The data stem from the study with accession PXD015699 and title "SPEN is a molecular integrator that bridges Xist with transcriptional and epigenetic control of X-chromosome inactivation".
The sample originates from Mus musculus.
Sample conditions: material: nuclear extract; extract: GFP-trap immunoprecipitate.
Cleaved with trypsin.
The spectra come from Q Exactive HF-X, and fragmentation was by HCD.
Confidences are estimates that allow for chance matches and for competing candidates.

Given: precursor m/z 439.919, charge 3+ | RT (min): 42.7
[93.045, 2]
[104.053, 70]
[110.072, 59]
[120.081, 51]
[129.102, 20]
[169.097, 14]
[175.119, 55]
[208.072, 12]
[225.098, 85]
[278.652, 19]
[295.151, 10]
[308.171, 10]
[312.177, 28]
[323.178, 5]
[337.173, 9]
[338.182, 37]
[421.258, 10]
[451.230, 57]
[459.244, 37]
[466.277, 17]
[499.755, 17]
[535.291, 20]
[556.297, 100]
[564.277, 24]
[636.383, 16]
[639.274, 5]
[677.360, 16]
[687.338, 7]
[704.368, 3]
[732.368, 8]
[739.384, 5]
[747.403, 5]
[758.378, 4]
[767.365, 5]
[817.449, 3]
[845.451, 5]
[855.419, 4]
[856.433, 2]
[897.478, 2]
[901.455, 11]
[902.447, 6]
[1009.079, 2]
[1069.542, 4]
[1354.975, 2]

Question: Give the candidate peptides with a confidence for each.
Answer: HGLINFGIYKR
Certainty: secure

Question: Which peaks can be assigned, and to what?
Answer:
ion	m/z
immonium H	110.072
y1	175.119
immonium F	120.081
b5	535.291
y3	466.277
b9-NH3(2+)	499.755
y5	636.383
b4	421.258
b3	308.171
b7	739.384
y7	897.478
Probably co-isolated: SHLPTHLDPAMPFHR (4+), giving b2 225.098, y2 312.177, b3 338.182, y3 459.244, y4 556.297, y5 687.338, y6 758.378, b8 901.455, b10 1069.542